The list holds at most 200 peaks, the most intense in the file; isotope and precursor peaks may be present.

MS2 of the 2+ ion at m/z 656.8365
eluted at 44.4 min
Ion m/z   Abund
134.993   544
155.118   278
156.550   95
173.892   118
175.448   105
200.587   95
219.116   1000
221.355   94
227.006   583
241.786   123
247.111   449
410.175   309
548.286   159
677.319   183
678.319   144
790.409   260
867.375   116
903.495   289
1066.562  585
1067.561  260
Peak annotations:
  548.286 y4
  790.409 y6 +LE
  903.495 y7 +L
  1066.562 y8 +Y
  247.111 b2 +M(ox)V
  410.175 b3 +Y
  219.116 a2
  1067.561 y8 13C
Peptide candidates:
1. M(ox)VYLLEC(cam)LQK | 99%
Calculated mass: 1311.6567 Da | Matched intensity: 57% | Backbone bonds with an ion: 4 of 9 | Protein match: Probable ATP-dependent RNA helicase DDX41 (DDX41, Q9UJV9) | Taxon: Homo sapiens

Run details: Sample from Homo sapiens. Protein cleavage by trypsin. Instrument: Orbitrap Exploris 480; fragmentation: HCD.